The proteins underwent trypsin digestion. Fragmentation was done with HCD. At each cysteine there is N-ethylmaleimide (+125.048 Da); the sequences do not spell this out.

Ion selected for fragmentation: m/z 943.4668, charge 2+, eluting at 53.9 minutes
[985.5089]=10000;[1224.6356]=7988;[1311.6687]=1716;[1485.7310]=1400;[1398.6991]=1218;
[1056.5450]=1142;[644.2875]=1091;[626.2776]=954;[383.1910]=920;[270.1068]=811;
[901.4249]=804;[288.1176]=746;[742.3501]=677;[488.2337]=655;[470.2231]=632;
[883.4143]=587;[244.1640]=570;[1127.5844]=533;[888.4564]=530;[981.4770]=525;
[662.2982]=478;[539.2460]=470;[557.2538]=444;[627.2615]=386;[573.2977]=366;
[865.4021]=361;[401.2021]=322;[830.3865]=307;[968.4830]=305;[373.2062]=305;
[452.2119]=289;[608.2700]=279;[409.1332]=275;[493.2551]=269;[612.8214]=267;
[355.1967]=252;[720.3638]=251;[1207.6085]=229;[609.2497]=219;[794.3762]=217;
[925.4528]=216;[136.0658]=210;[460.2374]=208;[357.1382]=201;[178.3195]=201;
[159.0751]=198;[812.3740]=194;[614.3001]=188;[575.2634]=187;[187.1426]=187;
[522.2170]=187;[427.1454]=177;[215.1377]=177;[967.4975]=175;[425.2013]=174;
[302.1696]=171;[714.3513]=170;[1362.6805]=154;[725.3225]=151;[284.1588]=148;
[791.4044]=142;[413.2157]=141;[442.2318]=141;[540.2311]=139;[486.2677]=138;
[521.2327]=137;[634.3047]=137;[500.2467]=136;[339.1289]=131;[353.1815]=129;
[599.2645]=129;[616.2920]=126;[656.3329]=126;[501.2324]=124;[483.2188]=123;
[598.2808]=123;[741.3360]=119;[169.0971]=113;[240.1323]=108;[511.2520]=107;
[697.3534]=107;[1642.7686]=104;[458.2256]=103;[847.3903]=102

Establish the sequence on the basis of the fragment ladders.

Precursor m/z 943.4668 at 2+ works out to 1884.919 Da neutral mass.

y-ion series, C-terminus onward, starting at 19.018 (water plus a proton):
y2 244.1640: +225.1462 = a gap that could be K + P
y ion 486.2677: +242.1037 = a gap that could be N + Q
y ion 573.2977: +87.0300 = S
y ion 720.3638: +147.0661 = F
y ion 791.4044: +71.0406 = A
y ion 888.4564: +97.0520 = P
y ion 985.5089: +97.0525 = P
y ion 1056.5450: +71.0361 = A
y ion 1127.5844: +71.0394 = A
y ion 1224.6356: +97.0512 = P
y ion 1311.6687: +87.0331 = S
y ion 1398.6991: +87.0304 = S
y ion 1485.7310: +87.0319 = S
Beyond the last y ion, up to the whole peptide (MH+): 400.20 = a stretch of undetermined residues

Starting from a proton (1.007), the b series reads from the N-terminus:
b ion 288.1176: +287.1103 = a gap that could be T + W
b ion 401.2021: +113.0845 = L/I
b ion 488.2337: +87.0316 = S
b ion 575.2634: +87.0297 = S
b ion 662.2982: +87.0348 = S
b ion 830.3865: +168.0883 = a gap that could be A + P
b ion 901.4249: +71.0384 = A
b ion 1642.7686: +741.3437 = a stretch of undetermined residues
Beyond the last b ion, up to the whole peptide (MH+, less water): 225.15 = a gap that could be K + P

These steps get as far as [287.1103 Da]LSSSPAAPPAFS[242.1037 Da][225.1462 Da], leaving the gaps open. I and L are not distinguished.

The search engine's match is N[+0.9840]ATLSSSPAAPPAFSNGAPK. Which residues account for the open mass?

The gap of 287.1103 is N[+0.9840]AT, calculated 287.112.
The gap of 242.1037 is NGA, calculated 242.102.
The gap of 225.1462 is PK, calculated 225.148.
Peptide mass: 1884.922 Da (calculated).

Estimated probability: 99%
Fragment matches:
159.0751: a2
169.0971: internal PA
187.1426: internal TL-CO
215.1377: internal TL
240.1323: internal PAA
244.1640: y2
270.1068: b3-H2O
284.1588: internal TLS-H2O
288.1176: b3
302.1696: internal TLS
355.1967: y4-NH3
373.2062: a4
383.1910: b4-H2O
401.2021: b4
413.2157: internal PPAF
460.2374: a5
470.2231: b5-H2O
486.2677: y5
488.2337: b5
493.2551: y10++
500.2467: internal PPAFS
557.2538: b6-H2O
573.2977: y6
575.2634: b6
612.8214: y13++
634.3047: a7
644.2875: b7-H2O
656.3329: y14++
662.2982: b7
720.3638: y7
741.3360: b8-H2O
791.4044: y8
812.3740: b9-H2O
830.3865: b9
883.4143: b10-H2O
888.4564: y9
901.4249: b10
967.4975: y10-H2O
968.4830: y10-NH3
985.5089: y10
1056.5450: y11
1127.5844: y12
1207.6085: y13-NH3
1224.6356: y13
1311.6687: y14
1398.6991: y15
1485.7310: y16
1642.7686: b18